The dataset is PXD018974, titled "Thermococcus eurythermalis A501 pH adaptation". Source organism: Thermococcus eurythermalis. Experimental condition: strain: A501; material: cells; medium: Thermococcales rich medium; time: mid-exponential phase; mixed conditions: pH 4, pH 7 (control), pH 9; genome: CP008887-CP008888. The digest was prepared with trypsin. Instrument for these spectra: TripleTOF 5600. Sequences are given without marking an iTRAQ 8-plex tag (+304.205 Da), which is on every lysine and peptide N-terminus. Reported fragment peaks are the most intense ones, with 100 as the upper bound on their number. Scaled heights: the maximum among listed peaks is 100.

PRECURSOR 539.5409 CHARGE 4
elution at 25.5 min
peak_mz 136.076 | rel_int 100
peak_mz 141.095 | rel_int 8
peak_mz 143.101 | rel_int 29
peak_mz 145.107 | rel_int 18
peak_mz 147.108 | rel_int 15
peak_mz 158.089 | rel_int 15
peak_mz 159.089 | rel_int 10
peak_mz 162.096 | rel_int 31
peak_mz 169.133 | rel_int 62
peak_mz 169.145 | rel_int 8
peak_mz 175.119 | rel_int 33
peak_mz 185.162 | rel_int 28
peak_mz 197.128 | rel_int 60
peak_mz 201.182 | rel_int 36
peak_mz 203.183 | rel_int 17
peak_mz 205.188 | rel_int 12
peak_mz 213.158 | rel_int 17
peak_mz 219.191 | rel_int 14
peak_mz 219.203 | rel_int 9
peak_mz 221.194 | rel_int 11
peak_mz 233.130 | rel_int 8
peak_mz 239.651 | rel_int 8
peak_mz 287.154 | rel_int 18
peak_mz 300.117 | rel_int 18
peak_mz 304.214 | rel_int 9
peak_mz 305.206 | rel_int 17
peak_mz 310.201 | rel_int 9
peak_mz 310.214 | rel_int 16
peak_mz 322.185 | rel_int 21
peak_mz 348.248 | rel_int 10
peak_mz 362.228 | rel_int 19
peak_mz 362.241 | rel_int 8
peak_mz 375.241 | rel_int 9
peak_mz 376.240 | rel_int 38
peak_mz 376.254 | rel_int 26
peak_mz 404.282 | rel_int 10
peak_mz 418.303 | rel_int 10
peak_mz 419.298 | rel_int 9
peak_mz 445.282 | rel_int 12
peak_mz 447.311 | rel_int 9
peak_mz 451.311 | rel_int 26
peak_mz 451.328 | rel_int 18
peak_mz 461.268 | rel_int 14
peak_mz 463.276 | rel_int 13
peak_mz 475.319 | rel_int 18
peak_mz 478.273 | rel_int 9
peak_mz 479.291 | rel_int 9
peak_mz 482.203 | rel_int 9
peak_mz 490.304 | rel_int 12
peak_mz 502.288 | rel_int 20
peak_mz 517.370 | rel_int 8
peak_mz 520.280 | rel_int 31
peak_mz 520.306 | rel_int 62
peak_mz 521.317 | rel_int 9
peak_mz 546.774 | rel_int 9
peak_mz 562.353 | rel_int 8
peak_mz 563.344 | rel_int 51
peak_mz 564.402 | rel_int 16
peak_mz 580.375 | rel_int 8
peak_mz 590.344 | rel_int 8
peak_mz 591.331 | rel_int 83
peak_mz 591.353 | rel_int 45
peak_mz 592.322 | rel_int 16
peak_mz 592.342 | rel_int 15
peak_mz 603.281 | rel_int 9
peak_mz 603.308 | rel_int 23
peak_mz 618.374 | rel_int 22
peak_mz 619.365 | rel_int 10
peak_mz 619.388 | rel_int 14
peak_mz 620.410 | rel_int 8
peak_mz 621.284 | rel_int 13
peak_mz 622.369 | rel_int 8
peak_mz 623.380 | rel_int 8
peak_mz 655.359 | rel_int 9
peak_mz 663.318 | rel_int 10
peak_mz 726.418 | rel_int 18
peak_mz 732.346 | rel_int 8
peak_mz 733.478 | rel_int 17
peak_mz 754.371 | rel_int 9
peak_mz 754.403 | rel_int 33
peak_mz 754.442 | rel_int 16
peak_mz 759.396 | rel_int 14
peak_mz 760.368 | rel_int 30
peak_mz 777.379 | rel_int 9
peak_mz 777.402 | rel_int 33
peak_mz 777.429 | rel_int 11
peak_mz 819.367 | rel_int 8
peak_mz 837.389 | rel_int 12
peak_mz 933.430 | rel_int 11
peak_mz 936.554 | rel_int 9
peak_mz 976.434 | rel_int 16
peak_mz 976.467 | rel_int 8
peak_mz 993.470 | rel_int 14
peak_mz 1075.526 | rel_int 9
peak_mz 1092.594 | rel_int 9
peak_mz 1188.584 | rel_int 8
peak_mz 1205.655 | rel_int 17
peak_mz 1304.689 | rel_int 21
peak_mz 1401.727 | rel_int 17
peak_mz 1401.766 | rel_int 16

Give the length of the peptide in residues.
Length: 17 residues.

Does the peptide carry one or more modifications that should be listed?
No modifications to list.

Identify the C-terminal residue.
Arginine (R).

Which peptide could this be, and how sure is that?
ASGAYPVIVSEPSDFRR [0.99]

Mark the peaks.
immonium Y 136.076
y(1)-NH3 158.089
y(1) 175.119
y(3)++ 239.651
PSD internal 300.117
PVI internal 310.214
a(1) 348.248
b(1) 376.254
b(2)-H2O 445.282
y(3)-NH3 461.268
b(2) 463.276
y(3) 478.273
b(3)-H2O 502.288
b(3) 520.306
b(3) isotope 521.317
y(9)++ 546.774
a(4) 563.344
b(4) 591.331
b(4) isotope 592.342
PSDFR internal 603.281
y(10)++ 603.308
y(5)-NH3 663.318
a(5) 726.418
b(5) 754.403
y(6)-H2O 759.396
y(6)-NH3 760.368
y(6) 777.402
y(8)-NH3 976.434
y(8) 993.470
y(9)-NH3 1075.526
y(10)-NH3 1188.584
y(10) 1205.655
y(11) 1304.689
y(12) 1401.766

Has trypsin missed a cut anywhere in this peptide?
1, located after R16.